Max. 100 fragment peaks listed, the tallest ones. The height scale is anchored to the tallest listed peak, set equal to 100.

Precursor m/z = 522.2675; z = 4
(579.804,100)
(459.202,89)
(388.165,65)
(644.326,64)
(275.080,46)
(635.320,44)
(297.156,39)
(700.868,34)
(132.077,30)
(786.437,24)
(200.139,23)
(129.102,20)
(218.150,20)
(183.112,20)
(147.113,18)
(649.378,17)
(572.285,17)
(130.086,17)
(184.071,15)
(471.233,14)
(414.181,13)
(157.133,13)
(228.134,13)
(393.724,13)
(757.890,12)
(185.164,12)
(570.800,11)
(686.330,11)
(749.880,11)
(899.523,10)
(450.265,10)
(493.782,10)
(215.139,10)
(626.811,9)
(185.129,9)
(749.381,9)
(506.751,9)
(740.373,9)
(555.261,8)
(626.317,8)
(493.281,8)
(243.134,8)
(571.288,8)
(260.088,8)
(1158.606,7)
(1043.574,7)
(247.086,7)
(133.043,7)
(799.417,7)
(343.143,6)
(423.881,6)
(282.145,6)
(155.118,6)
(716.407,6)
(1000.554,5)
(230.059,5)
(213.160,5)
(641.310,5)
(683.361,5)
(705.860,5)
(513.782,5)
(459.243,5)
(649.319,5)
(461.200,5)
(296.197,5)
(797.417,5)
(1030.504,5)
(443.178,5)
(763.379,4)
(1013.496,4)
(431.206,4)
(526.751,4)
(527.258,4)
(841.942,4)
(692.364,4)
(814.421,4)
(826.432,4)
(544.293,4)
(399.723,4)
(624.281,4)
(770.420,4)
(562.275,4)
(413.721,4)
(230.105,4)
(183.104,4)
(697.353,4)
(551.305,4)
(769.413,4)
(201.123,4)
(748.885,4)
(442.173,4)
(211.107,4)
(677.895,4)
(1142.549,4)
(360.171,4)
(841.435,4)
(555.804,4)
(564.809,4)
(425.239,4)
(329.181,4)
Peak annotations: y1-H2O at 129.102 | y1-NH3 at 130.086 | Imm-C(cam) at 133.043 | y1 at 147.113 | int(IA-CO) at 157.133 | int(IA) at 185.129 | y2-H2O at 200.139 | y2-NH3 at 201.123 | int(LE-CO) at 215.139 | y2 at 218.150 | int(IN) at 228.134 | int(LE) at 243.134 | a2 at 247.086 | int(DGS) at 260.088 | b2 at 275.080 | y3-NH3 at 329.181 | a3 at 360.171 | b3 at 388.165 | y6(2+) at 393.724 | a4 at 431.206 | y7(2+) at 450.265 | b4 at 459.202 | y4 at 493.281 | y8(2+) at 493.782 | y9-NH3(2+) at 513.782 | a5 at 544.293 | y10-H2O(2+) at 570.800 | y10-NH3(2+) at 571.288 | b5 at 572.285 | y10(2+) at 579.804 | y11-H2O(2+) at 635.320 | y11(2+) at 644.326 | y5 at 649.378 | b6 at 686.330 | y12(2+) at 700.868 | y13-H2O(2+) at 748.885 | y13-NH3(2+) at 749.381 | y13-NH3(2+) M+1 at 749.880 | y13(2+) at 757.890 | y6-NH3 at 769.413 | y6 at 786.437 | b7 at 799.417 | y15-NH3(2+) at 841.435 | y15-NH3(2+) M+1 at 841.942 | y7 at 899.523 | y9 at 1043.574 | y10 at 1158.606
Best candidate: [Carbamidomethyl]-GC[Carbamidomethyl]IAINLEDGSLHRFQAK
Assignment confidence: high, 90%
Other contenders: nothing close
Modified residues: carbamidomethylation on the N-terminus and carbamidomethylation on C2
Formula: C89H144N28O28S
Calculated monoisotopic mass: 2085.0426 Da
Error: -0.8 ppm
Backbone bonds with an ion: 15 of 17
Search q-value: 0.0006
Neutral mass: 2085.041 Da
Residues the ladder does not order: G1-C2, F15-Q16

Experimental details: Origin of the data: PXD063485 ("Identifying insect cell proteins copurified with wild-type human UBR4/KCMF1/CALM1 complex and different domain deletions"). Sample: Trichoplusia ni. Sample conditions: strain: High Five cells; material: purified recombinant human UBR4/KCMF1/CALM1 complex with copurified insect proteins; extract: HisTrap affinity and size-exclusion purification. Proteins were subjected to digestion with trypsin. Acquired on Orbitrap Exploris 480 with HCD.